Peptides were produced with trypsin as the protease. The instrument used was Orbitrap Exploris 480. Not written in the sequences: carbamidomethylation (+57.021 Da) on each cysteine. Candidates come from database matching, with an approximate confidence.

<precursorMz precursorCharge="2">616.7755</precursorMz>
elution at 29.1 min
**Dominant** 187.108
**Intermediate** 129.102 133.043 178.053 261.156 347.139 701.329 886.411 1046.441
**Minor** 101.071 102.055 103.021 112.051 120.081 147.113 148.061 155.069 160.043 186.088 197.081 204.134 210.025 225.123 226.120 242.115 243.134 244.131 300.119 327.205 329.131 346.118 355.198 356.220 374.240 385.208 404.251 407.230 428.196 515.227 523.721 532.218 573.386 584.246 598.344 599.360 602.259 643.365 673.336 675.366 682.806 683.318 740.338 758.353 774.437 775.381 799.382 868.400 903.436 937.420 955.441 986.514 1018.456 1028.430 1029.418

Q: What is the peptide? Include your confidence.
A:
1. SPGLCSVGQCPA [0.99]

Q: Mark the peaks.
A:
y2	187.108
y3	347.139
y5	532.218
b3	242.115
b4	355.198
b5	515.227
b6	602.259
b7	701.329
b8	758.353
b9	886.411
b10	1046.441
y3-H2O	329.131
b6-H2O	584.246
b7-H2O	683.318
b8-H2O	740.338
b9-H2O	868.400
b10-H2O	1028.430
b10-NH3	1029.418
a4	327.205
a7	673.336
int. GQ	186.088
int. SVG-H2O	226.120
int. SVG	244.131
int. GQC	346.118
int. PGLC	428.196
Imm-Q	101.071
Imm-C(cam)	133.043

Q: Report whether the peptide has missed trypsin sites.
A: Zero missed sites.

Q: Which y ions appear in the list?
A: y2, y3 and y5.

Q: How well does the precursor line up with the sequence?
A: Theory gives m/z 616.7735; the error is then +3.2 ppm.